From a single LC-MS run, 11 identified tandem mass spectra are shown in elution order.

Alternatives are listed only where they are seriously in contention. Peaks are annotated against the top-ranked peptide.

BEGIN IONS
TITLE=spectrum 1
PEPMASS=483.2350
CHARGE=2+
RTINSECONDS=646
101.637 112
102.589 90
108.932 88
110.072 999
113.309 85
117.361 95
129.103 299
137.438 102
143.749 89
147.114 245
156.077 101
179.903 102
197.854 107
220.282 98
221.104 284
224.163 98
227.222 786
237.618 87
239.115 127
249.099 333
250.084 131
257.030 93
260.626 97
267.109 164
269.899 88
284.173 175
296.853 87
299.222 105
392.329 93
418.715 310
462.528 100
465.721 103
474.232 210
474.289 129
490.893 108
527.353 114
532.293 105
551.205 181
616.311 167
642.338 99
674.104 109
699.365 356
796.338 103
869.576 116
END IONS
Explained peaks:
- 110.072: immonium H
- 129.103: y1-H2O
- 147.114: y1
- 239.115: a2
- 249.099: b2-H2O
- 267.109: b2
- 284.173: y2
- 418.715: y7²⁺
- 474.232: precursor-H2O²⁺
- 551.205: b5-H2O
- 642.338: y5
- 699.365: y6
Best match: EHGMNLHK
ID confidence: 0.90
Calculated monoisotopic mass: 964.4549 Da
Error: +0.6 ppm
Precursor neutral mass: 964.455 Da

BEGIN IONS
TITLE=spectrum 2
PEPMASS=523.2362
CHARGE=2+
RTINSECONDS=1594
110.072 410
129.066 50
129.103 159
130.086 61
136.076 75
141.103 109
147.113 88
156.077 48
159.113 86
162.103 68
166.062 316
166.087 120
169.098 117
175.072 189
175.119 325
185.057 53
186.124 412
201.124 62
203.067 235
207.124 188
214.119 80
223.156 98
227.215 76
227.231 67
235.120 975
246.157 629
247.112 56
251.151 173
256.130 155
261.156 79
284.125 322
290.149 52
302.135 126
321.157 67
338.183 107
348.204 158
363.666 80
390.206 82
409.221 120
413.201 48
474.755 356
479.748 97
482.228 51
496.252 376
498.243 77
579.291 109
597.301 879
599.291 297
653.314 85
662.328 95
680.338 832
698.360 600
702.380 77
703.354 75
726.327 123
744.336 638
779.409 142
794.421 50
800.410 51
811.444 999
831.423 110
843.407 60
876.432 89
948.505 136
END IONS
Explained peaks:
- 136.076: immonium Y
- 175.072: a2
- 175.119: y1
- 185.057: b2-H2O
- 203.067: b2
- 284.125: b3-H2O
- 290.149: y5-H2O²⁺
- 302.135: b3
- 321.157: y2-NH3
- 338.183: y2
- 363.666: y6-H2O²⁺
- 409.221: y3
- 413.201: y7-H2O²⁺
- 496.252: y4
- 579.291: y5-H2O
- 597.301: y5
- 680.338: y6-CH4SO
- 726.327: y6-H2O
- 744.336: y6
- 779.409: y7-CH4SO
- 843.407: y7
Best match: DSVM(ox)TSAYR
ID confidence: 0.99
Calculated monoisotopic mass: 1044.4546 Da
Error: +3.1 ppm
Precursor neutral mass: 1044.458 Da

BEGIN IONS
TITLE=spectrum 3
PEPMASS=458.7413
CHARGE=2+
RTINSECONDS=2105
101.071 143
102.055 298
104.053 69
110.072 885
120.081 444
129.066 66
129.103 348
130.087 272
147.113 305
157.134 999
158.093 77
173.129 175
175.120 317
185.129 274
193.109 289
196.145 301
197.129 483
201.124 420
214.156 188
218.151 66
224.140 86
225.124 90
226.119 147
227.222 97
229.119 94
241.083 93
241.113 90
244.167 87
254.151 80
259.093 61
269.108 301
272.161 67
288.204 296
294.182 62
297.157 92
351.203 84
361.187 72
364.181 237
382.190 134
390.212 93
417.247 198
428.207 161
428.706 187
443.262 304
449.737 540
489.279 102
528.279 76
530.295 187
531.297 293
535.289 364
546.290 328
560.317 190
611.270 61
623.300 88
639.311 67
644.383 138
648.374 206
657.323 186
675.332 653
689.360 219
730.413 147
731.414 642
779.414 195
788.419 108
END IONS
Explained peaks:
- 104.053: immonium M
- 110.072: immonium H
- 120.081: immonium F
- 129.103: y1-H2O
- 130.087: y1-NH3
- 147.113: y1
- 241.113: a2
- 269.108: b2
- 294.182: y2
- 351.203: y3
- 364.181: b3-H2O
- 382.190: b3
- 390.212: y7²⁺
- 449.737: precursor-H2O²⁺
- 535.289: y5
- 623.300: b6
- 648.374: y6
- 779.414: y7
Best match: HMLPSGFK
ID confidence: 0.95
Calculated monoisotopic mass: 915.4637 Da
Error: +4.8 ppm
Precursor neutral mass: 915.468 Da
Probable second peptide in the scan: QLEEELR (2+), giving y1 175.120, y2 288.204, y3 417.247, y4 546.290, y5 675.332, y6 788.419

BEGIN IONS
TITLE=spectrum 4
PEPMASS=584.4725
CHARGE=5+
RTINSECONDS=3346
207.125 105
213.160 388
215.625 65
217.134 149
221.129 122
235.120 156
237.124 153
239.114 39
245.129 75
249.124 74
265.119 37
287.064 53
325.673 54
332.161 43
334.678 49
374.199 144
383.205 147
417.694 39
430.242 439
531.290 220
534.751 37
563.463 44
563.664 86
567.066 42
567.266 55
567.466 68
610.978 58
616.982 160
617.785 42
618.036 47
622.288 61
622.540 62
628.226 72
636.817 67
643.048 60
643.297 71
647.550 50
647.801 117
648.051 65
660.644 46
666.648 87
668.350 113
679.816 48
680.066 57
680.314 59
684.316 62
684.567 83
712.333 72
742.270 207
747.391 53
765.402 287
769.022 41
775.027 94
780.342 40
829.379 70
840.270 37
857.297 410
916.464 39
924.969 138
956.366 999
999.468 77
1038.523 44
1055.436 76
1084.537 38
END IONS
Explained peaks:
- 215.625: y4²⁺
- 325.673: y6-H2O²⁺
- 332.161: b3
- 334.678: y6²⁺
- 374.199: y7-H2O²⁺
- 383.205: y7²⁺
- 430.242: y4
- 531.290: y5
- 567.066: y24⁵⁺
- 567.266: y24⁵⁺ 13C
- 567.466: y24⁵⁺ 13C2
- 616.982: y16³⁺
- 636.817: y11²⁺
- 666.648: y17³⁺
- 668.350: y6
- 712.333: y18³⁺
- 747.391: y7-H2O
- 765.402: y7
- 775.027: y20³⁺
- 829.379: y21³⁺
- 916.464: y16-NH3²⁺
- 924.969: y16²⁺
- 999.468: y17²⁺
- 1038.523: y9
Best match: SPFTYSTHC[+45.9877]PPRPEPHSWPHTPTGR
ID confidence: 0.90
Precursor neutral mass: 2917.326 Da

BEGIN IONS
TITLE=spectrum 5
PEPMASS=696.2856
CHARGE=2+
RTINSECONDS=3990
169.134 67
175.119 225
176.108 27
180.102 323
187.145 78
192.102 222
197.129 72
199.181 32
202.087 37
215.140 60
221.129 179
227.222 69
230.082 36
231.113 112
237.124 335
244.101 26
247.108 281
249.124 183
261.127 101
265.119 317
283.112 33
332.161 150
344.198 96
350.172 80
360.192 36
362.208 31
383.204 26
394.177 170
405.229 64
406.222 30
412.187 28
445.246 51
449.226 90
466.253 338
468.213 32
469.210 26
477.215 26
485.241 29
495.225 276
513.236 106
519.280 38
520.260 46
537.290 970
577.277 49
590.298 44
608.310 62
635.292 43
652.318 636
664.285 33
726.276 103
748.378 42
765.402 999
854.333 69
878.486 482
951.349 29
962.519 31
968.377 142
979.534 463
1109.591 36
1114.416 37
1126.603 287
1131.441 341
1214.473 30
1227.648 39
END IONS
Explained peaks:
- 175.119: y1
- 197.129: b2-CH4SO
- 261.127: b2
- 360.192: b3-CH4SO
- 405.229: y3
- 520.260: y4
- 577.277: y5
- 664.285: precursor-CH4SO²⁺
- 726.276: y6
- 854.333: y7
- 951.349: y8-NH3
- 968.377: y8
- 1114.416: y9-NH3
- 1131.441: y9
- 1214.473: y10-CH4SO
Best match: IM[+15.9949]YNQC[+45.9877]GDVMR
ID confidence: 0.90
Precursor neutral mass: 1390.557 Da
Probable second peptide in the scan: YTFTIIDAPGHR (2+), giving b2 265.119, b3 412.187, y4 466.253, b4 513.236, y5 537.290, y6 652.318, y7 765.402, y8 878.486, y9 979.534, y10 1126.603, y11 1227.648

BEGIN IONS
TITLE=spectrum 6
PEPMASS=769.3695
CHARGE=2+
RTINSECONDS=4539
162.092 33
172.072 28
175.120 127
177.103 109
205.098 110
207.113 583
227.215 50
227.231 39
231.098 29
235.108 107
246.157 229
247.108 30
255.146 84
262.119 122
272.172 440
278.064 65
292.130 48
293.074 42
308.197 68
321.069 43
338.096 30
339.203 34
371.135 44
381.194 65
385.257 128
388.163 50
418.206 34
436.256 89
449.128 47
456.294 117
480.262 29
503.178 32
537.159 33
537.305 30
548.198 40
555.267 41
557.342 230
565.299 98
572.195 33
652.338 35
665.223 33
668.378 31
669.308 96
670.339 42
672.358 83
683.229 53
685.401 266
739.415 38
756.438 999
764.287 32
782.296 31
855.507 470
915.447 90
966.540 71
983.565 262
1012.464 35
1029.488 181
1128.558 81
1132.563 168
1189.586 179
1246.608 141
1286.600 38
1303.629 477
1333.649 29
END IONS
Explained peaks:
- 172.072: int(GGG)
- 175.120: y1
- 177.103: int(FG-CO)
- 205.098: int(FG)
- 207.113: a2
- 235.108: b2
- 255.146: y2-NH3
- 262.119: int(FGG)
- 272.172: y2
- 278.064: int(C[+45.9877]Q)
- 292.130: b3
- 321.069: int(GGGC[+45.9877])
- 385.257: y3
- 388.163: b5-H2O
- 456.294: y4
- 537.159: b6-H2O
- 557.342: y5
- 665.223: b7-H2O
- 668.378: y6-NH3
- 683.229: b7
- 685.401: y6
- 739.415: y7-NH3
- 756.438: y7
- 764.287: b8-H2O
- 782.296: b8
- 855.507: y8
- 966.540: y9-NH3
- 983.565: y9
- 1132.563: y10
- 1189.586: y11
- 1246.608: y12
- 1286.600: y13-NH3
- 1303.629: y13
Best match: SFGGGC[+45.9877]QVAQTALPR
ID confidence: 0.90
Precursor neutral mass: 1536.724 Da

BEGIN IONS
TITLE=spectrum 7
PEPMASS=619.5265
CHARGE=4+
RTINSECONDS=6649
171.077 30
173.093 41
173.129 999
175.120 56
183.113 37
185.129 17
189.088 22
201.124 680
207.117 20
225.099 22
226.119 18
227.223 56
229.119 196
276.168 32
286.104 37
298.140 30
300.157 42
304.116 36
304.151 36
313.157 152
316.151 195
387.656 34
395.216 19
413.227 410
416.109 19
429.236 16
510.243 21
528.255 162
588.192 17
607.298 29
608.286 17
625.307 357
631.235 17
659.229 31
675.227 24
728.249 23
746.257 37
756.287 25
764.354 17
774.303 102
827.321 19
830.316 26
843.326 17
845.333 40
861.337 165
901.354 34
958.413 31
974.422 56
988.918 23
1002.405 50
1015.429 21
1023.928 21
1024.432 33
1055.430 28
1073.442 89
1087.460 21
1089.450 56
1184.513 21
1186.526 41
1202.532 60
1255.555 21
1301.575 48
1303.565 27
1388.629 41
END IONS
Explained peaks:
- 173.093: int(AT)
- 173.129: a2
- 175.120: y1
- 183.113: b2-H2O
- 185.129: int(IA)
- 201.124: b2
- 207.117: y3²⁺
- 225.099: int(HS)
- 229.119: int(ID)
- 276.168: y2
- 298.140: b3-H2O
- 300.157: int(DIA)
- 304.151: y5-H2O²⁺
- 313.157: y5²⁺
- 316.151: b3
- 387.656: y6²⁺
- 395.216: y3-H2O
- 413.227: y3
- 416.109: int(C[+45.9877]EH)
- 429.236: b4
- 510.243: y4-H2O
- 528.255: y4
- 607.298: y5-H2O
- 608.286: y5-NH3
- 625.307: y5
- 756.287: y6-H2O
- 774.303: y6
- 843.326: y7-H2O
- 861.337: y7
- 974.422: y8
- 1023.928: y18²⁺
- 1024.432: y18²⁺ 13C
- 1087.460: b10
- 1089.450: y9
- 1184.513: y10-H2O
- 1202.532: y10
- 1255.555: b12-H2O
- 1388.629: y12
Best match: SIDIATAC[+45.9877]EHSVLDLSC[+45.9877]PDHTR
ID confidence: 0.90
Precursor neutral mass: 2474.077 Da

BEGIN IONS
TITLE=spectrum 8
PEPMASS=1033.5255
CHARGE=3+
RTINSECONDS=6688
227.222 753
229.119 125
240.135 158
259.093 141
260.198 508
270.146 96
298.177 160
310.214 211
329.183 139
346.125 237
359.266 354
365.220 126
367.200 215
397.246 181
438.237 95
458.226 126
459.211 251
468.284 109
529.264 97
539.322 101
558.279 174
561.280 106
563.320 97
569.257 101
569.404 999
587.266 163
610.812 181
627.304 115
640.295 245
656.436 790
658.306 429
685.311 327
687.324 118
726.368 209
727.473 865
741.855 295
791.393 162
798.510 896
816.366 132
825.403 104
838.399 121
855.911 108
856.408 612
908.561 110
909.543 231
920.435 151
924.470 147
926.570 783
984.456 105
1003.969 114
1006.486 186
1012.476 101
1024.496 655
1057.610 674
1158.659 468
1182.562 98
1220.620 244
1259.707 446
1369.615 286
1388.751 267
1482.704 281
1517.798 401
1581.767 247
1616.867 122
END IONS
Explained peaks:
- 229.119: int(VE)
- 240.135: b2-H2O
- 259.093: int(EE)
- 260.198: y2
- 270.146: int(APT)
- 298.177: int(SPI)
- 310.214: int(PIV)
- 329.183: b3
- 346.125: int(PVC[+45.9877])
- 359.266: y3
- 365.220: int(PAPV)
- 367.200: int(APTP)
- 397.246: int(SPIV)
- 458.226: b4
- 459.211: int(PVC[+45.9877]L)
- 558.279: int(PVC[+45.9877]LV)
- 561.280: b11²⁺
- 563.320: int(PTPAPV)
- 569.257: b5-H2O
- 569.404: y5
- 587.266: b5
- 610.812: b12²⁺
- 627.304: int(PAPVC[+45.9877]L)
- 640.295: b6-H2O
- 656.436: y6
- 658.306: b6
- 685.311: b13²⁺
- 687.324: int(PVC[+45.9877]LVE)
- 727.473: y7
- 741.855: b14²⁺
- 791.393: b15²⁺
- 798.510: y8
- 838.399: b8-H2O
- 855.911: b16²⁺
- 856.408: b8
- 908.561: y9-H2O
- 909.543: y9-NH3
- 920.435: b17²⁺
- 926.570: y9
- 1006.486: b10-H2O
- 1012.476: b19-H2O²⁺
- 1024.496: b10
- 1057.610: y10
- 1158.659: y11
- 1220.620: b12
- 1259.707: y12
- 1369.615: b13
- 1388.751: y13
- 1482.704: b14
- 1517.798: y14
- 1581.767: b15
- 1616.867: y15
Best match: EKAEEAPTPAPVC[+45.9877]LVEETTMQAASPIVLK
ID confidence: 0.90
Precursor neutral mass: 3097.555 Da

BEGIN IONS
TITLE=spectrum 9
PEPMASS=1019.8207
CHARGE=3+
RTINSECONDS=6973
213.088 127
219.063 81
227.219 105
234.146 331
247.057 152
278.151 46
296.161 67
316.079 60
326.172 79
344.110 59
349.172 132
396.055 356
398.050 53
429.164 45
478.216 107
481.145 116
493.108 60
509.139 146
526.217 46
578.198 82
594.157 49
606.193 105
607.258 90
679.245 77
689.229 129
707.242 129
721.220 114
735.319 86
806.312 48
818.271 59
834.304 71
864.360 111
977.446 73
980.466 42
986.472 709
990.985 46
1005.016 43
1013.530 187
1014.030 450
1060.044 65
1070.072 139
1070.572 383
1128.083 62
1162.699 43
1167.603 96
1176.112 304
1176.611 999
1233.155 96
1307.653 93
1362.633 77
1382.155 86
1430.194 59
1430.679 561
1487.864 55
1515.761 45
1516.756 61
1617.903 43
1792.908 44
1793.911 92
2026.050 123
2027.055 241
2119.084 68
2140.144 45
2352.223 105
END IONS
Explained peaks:
- 234.146: y2
- 278.151: b3-H2O
- 296.161: b3
- 326.172: int(LPD)
- 344.110: int(PPC[+45.9877])
- 349.172: y3
- 396.055: int(PC[+45.9877]C[+45.9877])
- 478.216: y4
- 493.108: int(PPC[+45.9877]C[+45.9877])
- 509.139: int(PC[+45.9877]C[+45.9877]L)
- 594.157: b5
- 606.193: int(PPC[+45.9877]C[+45.9877]L)
- 607.258: y5
- 679.245: a6
- 689.229: b6-H2O
- 707.242: b6
- 721.220: int(PC[+45.9877]C[+45.9877]LPD)
- 735.319: y6
- 864.360: y7
- 977.446: y8
- 1005.016: y18-NH3²⁺
- 1013.530: y18²⁺
- 1014.030: y18²⁺ 13C
- 1070.072: y19²⁺
- 1167.603: y21-NH3²⁺
- 1176.112: y21²⁺
- 1515.761: y13
- 1516.756: y13 13C
- 2026.050: y18
- 2027.055: y18 13C
Best match: TPPC[+45.9877]C[+45.9877]LPDIPGVTRPSLQIIEQEEDSK
ID confidence: 0.90
Precursor neutral mass: 3056.440 Da

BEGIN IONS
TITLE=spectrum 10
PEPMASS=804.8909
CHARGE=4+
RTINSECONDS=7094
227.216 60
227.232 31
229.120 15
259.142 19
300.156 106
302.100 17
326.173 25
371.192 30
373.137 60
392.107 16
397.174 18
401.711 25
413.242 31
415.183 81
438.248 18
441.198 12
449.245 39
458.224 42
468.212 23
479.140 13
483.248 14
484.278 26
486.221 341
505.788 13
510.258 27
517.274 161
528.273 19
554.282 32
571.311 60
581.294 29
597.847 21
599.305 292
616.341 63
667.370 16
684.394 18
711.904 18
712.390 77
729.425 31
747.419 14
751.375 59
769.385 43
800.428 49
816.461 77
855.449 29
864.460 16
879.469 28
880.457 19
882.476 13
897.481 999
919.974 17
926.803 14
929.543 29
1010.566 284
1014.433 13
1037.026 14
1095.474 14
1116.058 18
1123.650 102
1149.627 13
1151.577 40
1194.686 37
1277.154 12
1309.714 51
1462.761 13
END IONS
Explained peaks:
- 259.142: y5²⁺
- 392.107: b3
- 479.140: b4
- 517.274: y5
- 616.341: y6
- 729.425: y7
- 816.461: y8
- 929.543: y9
- 1014.433: b19²⁺
Best match: NC[+45.9877]QSLGGNLASVHDQVENDFLLSLVPGSTR
ID confidence: 0.90
Precursor neutral mass: 3215.534 Da

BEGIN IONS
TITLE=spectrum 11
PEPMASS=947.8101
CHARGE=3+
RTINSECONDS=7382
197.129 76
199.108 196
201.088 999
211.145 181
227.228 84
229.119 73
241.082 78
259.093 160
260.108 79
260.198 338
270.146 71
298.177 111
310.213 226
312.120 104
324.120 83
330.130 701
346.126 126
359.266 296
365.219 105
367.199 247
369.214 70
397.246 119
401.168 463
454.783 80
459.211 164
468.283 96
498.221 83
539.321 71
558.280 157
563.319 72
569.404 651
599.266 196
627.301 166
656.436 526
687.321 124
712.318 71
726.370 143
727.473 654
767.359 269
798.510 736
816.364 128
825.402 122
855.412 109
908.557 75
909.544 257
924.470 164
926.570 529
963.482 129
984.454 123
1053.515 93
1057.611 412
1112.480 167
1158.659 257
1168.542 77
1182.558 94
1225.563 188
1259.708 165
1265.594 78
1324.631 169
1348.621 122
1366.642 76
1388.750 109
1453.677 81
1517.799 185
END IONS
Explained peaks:
- 197.129: int(PV)
- 199.108: int(PT)
- 201.088: b2
- 211.145: int(PI)
- 229.119: int(VE)
- 241.082: int(EE-H2O)
- 259.093: int(EE)
- 260.108: int(MQ)
- 260.198: y2
- 270.146: int(APT)
- 298.177: int(SPI)
- 310.213: int(PIV)
- 312.120: b3-H2O
- 330.130: b3
- 346.126: int(PVC[+45.9877])
- 359.266: y3
- 365.219: int(PAPV)
- 367.199: int(APTP)
- 369.214: int(ASPI)
- 397.246: int(SPIV)
- 401.168: b4
- 454.783: y9-H2O²⁺
- 459.211: int(PVC[+45.9877]L)
- 498.221: b5
- 558.280: int(PVC[+45.9877]LV)
- 563.319: int(PTPAPV)
- 569.404: y5
- 599.266: b6
- 627.301: int(PAPVC[+45.9877]L)
- 656.436: y6
- 687.321: int(PVC[+45.9877]LVE)
- 727.473: y7
- 767.359: b8
- 798.510: y8
- 908.557: y9-H2O
- 909.544: y9-NH3
- 926.570: y9
- 963.482: b10
- 1057.611: y10
- 1112.480: b11
- 1158.659: y11
- 1225.563: b12
- 1259.708: y12
- 1324.631: b13
- 1388.750: y13
- 1453.677: b14
- 1517.799: y14
Best match: AEEAPTPAPVC[+45.9877]LVEETTMQAASPIVLK
ID confidence: 0.90
Precursor neutral mass: 2840.408 Da

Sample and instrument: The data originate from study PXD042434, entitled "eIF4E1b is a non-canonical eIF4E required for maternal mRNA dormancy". The sample was prepared from Danio rerio. The study asks how the germline-specific cap-binding protein eIF4E1b stores and represses maternal mRNAs in zebrafish. Interaction partners were identified by anti-GFP immunoprecipitation with mass spectrometry from oocytes and embryos expressing GFP-tagged eIF4E1b or eIF4E1c, with wild-type lysates as bead controls. TMT proteomics of embryo stages and proteomics of mutant gonads were also performed. Digestion was done with trypsin. The technique used to fragment the peptides was HCD.